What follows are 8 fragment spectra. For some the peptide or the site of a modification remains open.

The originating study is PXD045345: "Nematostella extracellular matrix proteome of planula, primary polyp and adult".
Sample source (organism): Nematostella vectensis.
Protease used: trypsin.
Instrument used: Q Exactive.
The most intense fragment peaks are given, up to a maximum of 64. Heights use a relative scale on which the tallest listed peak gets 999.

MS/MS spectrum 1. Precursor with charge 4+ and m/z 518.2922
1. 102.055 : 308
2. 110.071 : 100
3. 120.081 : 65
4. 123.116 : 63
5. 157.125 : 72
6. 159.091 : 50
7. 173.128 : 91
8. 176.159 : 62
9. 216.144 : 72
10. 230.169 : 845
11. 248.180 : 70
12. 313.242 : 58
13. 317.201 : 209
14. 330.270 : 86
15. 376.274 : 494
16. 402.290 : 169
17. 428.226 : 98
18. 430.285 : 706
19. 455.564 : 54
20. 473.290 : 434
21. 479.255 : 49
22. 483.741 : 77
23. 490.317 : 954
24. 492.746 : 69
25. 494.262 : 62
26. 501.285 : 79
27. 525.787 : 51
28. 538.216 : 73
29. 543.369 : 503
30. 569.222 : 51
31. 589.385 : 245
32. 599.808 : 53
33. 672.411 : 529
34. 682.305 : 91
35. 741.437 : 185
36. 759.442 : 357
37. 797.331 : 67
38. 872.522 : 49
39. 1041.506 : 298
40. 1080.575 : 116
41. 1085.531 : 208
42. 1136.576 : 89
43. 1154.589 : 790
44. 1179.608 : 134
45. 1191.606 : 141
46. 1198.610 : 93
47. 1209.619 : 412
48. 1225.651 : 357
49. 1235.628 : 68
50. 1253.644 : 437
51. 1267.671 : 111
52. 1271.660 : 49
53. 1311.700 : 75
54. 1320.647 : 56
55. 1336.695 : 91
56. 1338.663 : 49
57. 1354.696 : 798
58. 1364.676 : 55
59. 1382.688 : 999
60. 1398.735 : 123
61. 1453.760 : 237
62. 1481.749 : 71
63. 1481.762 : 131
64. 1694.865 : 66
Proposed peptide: [TMT6plex]-SILESILTEEVVNK[TMT6plex], carrying a potassium ion in place of a proton (+37.956 Da) at an undetermined site - 90%
Source protein: PX domain-containing protein kinase-like protein (NEMVEDRAFT_v1g228135, A7RJF7)
Position in protein: 367-380
Taxon: Nematostella vectensis
Fragment ions: 102.055 immonium E; 230.169 cleaved tag; 317.201 b_1; 376.274 y_1; 402.290 a_2; 428.226 y_5++; 430.285 b_2; 473.290 y_2-NH3; 483.741 y_6-H2O++; 490.317 y_2; 492.746 y_6++; 543.369 b_3; 589.385 y_3; 599.808 y_8++; 672.411 b_4; 741.437 b_5-H2O; 759.442 b_5; 872.522 b_6; 1085.531 y_7; 1198.610 y_8; 1311.700 y_9; 1354.696 a_10; 1364.676 b_10-H2O; 1382.688 b_10; 1398.735 y_10; 1453.760 a_11; 1481.762 b_11; 1694.865 b_13

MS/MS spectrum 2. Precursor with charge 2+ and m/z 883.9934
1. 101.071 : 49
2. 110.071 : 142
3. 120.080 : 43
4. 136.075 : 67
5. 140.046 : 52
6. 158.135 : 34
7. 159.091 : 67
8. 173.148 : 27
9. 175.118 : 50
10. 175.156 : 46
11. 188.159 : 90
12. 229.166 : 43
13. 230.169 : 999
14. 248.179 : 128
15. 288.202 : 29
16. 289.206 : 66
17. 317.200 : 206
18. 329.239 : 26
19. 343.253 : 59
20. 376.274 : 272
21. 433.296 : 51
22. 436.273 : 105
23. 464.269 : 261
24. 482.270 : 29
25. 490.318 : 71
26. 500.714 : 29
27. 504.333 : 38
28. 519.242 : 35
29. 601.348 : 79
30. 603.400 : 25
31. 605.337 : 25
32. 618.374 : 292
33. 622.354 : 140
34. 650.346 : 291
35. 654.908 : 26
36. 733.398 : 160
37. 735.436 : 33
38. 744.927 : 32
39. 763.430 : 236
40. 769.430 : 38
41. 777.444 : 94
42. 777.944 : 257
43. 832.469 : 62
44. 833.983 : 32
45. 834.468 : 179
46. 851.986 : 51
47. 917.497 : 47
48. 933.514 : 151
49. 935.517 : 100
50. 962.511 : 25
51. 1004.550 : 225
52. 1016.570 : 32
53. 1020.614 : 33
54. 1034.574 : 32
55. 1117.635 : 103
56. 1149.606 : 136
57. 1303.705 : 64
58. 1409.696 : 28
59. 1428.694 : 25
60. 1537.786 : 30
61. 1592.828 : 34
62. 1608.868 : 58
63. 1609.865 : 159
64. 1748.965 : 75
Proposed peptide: [TMT6plex]-SFWLATVDQNK[TMT6plex] - 99%
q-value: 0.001
Fragment ions: 101.071 immonium Q; 120.080 immonium F; 159.091 immonium W; 230.169 cleaved tag; 289.206 a_1; 317.200 b_1; 376.274 y_1; 436.273 a_2; 464.269 b_2; 490.318 y_2; 601.348 y_3-NH3; 618.374 y_3; 622.354 a_3; 650.346 b_3; 733.398 y_4; 735.436 a_4; 763.430 b_4; 832.469 y_5; 834.468 b_5; 917.497 b_6-H2O; 933.514 y_6; 935.517 b_6; 1004.550 y_7; 1016.570 b_7-H2O; 1034.574 b_7; 1117.635 y_8; 1149.606 b_8; 1303.705 y_9

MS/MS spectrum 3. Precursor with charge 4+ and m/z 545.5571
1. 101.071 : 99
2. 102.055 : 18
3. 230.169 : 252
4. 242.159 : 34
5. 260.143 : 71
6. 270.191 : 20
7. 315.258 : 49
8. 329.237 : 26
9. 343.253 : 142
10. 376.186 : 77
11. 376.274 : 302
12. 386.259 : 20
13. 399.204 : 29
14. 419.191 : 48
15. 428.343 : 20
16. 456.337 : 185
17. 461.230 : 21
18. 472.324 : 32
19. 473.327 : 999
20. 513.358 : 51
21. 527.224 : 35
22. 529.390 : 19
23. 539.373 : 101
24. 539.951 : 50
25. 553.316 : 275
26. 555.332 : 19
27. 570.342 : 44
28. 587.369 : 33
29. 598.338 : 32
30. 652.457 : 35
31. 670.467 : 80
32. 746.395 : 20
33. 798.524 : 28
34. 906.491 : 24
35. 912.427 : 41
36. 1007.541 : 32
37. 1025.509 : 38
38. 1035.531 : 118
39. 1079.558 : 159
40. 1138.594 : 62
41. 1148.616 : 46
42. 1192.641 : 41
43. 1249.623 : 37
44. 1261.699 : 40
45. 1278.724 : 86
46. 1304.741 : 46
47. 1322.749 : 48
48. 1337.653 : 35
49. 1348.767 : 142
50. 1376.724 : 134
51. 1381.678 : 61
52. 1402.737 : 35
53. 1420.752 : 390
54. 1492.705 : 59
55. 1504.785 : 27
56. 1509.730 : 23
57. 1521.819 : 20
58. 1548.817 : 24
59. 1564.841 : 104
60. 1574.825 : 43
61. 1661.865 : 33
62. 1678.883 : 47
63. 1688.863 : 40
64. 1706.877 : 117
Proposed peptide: [TMT6plex]-IITLQNEILDATNPK[TMT6plex] + a calcium ion in place of two protons (+37.947 Da) (site open) - 90%
Source protein: Uncharacterized protein (NEMVEDRAFT_v1g240030, A7RQV5)
Position in protein: 166-180
Taxon: Nematostella vectensis
Fragment ions: 101.071 immonium Q; 102.055 immonium E; 230.169 cleaved tag; 315.258 a_1; 343.253 b_1; 376.274 y_1; 428.343 a_2; 456.337 b_2; 473.327 y_2; 529.390 a_3; 539.373 b_3-H2O; 570.342 y_3-NH3; 587.369 y_3; 652.457 b_4-H2O; 670.467 b_4; 798.524 b_5; 912.427 y_6; 1025.509 y_7; 1138.594 y_8; 1249.623 y_9-H2O; 1381.678 y_10; 1402.737 b_10-H2O; 1420.752 b_10; 1492.705 y_11-NH3; 1509.730 y_11; 1574.825 b_12-H2O; 1678.883 a_13; 1688.863 b_13-H2O; 1706.877 b_13

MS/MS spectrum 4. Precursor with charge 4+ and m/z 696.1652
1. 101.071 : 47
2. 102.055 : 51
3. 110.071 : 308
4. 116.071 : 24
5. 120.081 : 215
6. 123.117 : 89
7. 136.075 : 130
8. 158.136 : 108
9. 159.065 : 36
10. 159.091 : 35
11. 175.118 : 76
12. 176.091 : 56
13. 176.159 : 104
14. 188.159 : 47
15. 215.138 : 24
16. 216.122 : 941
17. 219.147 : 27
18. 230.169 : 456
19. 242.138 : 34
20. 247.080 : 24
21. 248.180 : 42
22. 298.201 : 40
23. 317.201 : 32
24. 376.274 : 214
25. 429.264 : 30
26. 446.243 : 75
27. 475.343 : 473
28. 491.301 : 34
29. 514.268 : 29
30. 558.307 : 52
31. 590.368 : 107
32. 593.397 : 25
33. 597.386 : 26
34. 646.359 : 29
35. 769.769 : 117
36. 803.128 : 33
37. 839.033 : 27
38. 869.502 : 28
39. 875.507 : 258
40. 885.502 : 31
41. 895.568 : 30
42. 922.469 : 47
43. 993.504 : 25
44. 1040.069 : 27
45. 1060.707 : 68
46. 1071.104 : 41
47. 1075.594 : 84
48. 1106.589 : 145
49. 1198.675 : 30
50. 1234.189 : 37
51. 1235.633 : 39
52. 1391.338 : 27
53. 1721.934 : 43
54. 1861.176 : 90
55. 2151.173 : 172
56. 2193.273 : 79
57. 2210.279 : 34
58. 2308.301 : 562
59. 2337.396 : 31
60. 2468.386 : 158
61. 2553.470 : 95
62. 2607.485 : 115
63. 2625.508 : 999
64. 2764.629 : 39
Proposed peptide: [TMT6plex]-SELSFEALK[TMT6plex]EELK[TMT6plex]N[Deamidated]VK[TMT6plex] - 99%
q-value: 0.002
Source protein: ADF-H domain-containing protein (NEMVEDRAFT_v1g236923, A7S4X7)
Position in protein: 125-140
Taxon: Nematostella vectensis
Fragment ions: 102.055 immonium E; 120.081 immonium F; 230.169 cleaved tag; 317.201 b_1; 376.274 y_1; 446.243 b_2; 475.343 y_2; 590.368 y_3; 646.359 b_4; 769.769 b_14+++; 922.469 b_6; 993.504 b_7; 1060.707 y_5; 1106.589 b_8; 1721.934 b_11

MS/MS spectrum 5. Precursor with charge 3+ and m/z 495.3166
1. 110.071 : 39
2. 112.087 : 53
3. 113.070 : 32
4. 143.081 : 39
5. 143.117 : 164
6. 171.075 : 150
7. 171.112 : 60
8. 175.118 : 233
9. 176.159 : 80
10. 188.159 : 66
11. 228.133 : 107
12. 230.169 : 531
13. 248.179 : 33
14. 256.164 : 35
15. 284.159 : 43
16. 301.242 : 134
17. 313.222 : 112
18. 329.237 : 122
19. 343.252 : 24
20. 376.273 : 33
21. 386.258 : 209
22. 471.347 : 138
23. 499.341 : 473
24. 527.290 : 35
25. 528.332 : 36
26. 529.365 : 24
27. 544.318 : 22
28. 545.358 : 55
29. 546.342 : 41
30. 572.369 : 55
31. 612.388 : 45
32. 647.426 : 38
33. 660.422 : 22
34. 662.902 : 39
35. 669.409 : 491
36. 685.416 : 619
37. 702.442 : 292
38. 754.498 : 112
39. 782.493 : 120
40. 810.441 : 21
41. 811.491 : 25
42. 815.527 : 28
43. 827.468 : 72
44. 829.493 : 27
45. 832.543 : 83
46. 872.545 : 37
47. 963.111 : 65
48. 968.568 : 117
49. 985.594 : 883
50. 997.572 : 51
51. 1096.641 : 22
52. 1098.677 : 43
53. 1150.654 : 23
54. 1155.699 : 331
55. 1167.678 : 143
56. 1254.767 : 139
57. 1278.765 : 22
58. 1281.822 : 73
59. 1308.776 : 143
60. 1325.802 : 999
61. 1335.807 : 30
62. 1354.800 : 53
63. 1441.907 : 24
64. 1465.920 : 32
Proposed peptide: [TMT6plex]-VGIP[Oxidation]GLP[Oxidation]GK[TMT6plex]R - 75%
Fragment ions: 112.087 immonium R-NH3; 143.081 int P[Oxidation]G-CO; 143.117 int GI-CO; 171.075 int P[Oxidation]G; 171.112 int GI; 175.118 y_1; 230.169 cleaved tag; 284.159 int GIP[Oxidation]; 301.242 a_1; 329.237 b_1; 386.258 b_2; 471.347 a_3; 499.341 b_3; 528.332 int P[Oxidation]GK[TMT6plex]; 572.369 y_3-NH3; 612.388 b_4; 669.409 b_5; 685.416 y_4-NH3; 702.442 y_4; 754.498 a_6; 782.493 b_6; 815.527 y_5; 872.545 y_6; 968.568 y_7-NH3; 985.594 y_7; 1098.677 y_8; 1155.699 y_9

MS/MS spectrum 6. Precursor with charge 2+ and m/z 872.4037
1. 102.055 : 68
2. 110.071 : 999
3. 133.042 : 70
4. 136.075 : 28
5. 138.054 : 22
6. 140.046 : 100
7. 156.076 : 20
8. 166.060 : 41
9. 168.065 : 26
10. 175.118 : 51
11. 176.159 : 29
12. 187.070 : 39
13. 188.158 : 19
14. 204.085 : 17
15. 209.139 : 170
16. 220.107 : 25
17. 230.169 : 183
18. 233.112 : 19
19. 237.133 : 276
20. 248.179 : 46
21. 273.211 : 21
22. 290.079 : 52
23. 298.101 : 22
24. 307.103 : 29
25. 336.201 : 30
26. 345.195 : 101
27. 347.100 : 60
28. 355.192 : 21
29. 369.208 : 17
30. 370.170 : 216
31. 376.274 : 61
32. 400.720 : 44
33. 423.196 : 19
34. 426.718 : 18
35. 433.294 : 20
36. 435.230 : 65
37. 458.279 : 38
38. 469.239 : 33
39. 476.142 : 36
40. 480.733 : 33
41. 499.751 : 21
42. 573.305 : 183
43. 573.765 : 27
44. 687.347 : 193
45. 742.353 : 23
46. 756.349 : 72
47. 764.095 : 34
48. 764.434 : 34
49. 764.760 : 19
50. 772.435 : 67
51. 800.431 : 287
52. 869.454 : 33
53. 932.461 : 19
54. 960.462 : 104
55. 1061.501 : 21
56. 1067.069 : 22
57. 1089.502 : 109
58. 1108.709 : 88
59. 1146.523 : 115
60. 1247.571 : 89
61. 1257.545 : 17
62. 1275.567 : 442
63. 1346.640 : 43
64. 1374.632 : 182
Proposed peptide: [TMT6plex]-DLDNIC[Carbamidomethyl]EGEVHVD - 99%
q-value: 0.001
Source protein: K Homology domain-containing protein (NEMVEDRAFT_v1g211503, A7SFJ6)
Position in protein: 695-707
Taxon: Nematostella vectensis
Fragment ions: 102.055 immonium E; 110.071 immonium H; 133.042 immonium C(cam); 187.070 int EG; 209.139 int VH-CO; 230.169 cleaved tag; 233.112 y_2; 237.133 int VH; 290.079 int C[Carbamidomethyl]E; 336.201 int VHV; 345.195 b_1; 347.100 int C[Carbamidomethyl]EG; 370.170 y_3; 423.196 int GEVH; 458.279 b_2; 469.239 y_4; 476.142 int C[Carbamidomethyl]EGE; 573.305 b_3; 687.347 b_4; 756.349 b_11++; 772.435 a_5; 800.431 b_5; 932.461 a_6; 960.462 b_6; 1061.501 a_7; 1089.502 b_7; 1146.523 b_8; 1247.571 a_9; 1257.545 b_9-H2O; 1275.567 b_9; 1346.640 a_10; 1374.632 b_10

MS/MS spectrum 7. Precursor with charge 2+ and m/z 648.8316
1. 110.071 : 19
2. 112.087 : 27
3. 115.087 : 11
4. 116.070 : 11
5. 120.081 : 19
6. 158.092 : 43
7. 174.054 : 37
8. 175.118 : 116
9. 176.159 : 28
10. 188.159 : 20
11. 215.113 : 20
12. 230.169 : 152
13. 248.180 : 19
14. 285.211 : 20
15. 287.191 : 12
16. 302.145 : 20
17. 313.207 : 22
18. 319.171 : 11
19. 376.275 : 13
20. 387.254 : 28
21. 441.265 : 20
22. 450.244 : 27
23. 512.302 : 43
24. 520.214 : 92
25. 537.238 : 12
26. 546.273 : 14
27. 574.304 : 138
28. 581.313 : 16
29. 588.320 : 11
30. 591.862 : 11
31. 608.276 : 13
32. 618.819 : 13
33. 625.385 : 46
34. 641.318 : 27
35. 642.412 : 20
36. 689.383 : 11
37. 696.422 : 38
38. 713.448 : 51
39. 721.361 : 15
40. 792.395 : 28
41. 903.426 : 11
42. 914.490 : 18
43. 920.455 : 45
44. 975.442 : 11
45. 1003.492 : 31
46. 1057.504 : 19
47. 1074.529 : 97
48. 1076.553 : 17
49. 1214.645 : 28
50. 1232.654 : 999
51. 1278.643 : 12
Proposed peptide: [TMT6plex]-M[Oxidation]QALAW[Dioxidation]SGR - 90%
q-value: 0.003
Source protein: Thyroglobulin type-1 domain-containing protein (NEMVEDRAFT_v1g107549, A7S7C2)
Position in protein: 135-143
Taxon: Nematostella vectensis
Fragment ions: 112.087 immonium R-NH3; 158.092 y_1-NH3; 175.118 y_1; 215.113 y_2-NH3; 230.169 cleaved tag; 302.145 y_3-NH3; 319.171 y_3; 441.265 b_2-CH4SO; 512.302 b_3-CH4SO; 520.214 y_4-NH3; 537.238 y_4; 608.276 y_5; 625.385 b_4-CH4SO; 689.383 b_4; 696.422 b_5-CH4SO; 721.361 y_6; 792.395 y_7; 903.426 y_8-NH3; 914.490 b_6-CH4SO; 920.455 y_8

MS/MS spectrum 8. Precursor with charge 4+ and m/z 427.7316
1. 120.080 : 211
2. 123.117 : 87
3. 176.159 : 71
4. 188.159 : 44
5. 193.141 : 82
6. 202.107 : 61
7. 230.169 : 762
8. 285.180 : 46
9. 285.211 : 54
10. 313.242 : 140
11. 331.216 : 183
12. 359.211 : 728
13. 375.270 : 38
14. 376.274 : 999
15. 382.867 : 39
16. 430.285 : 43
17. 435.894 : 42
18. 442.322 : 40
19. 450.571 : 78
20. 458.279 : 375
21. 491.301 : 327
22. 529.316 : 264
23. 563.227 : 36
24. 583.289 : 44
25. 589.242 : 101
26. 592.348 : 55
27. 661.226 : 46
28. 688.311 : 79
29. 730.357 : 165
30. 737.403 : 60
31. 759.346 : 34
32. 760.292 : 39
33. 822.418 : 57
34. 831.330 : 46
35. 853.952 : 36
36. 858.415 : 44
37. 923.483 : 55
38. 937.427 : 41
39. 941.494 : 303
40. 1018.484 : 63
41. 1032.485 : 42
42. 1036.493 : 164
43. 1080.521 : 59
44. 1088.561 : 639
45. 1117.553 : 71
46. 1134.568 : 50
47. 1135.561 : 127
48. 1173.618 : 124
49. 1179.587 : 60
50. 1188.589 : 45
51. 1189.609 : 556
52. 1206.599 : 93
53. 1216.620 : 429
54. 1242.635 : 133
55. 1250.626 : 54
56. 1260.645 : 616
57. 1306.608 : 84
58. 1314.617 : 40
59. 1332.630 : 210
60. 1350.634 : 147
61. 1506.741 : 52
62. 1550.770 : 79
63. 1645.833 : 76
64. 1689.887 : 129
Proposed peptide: not identified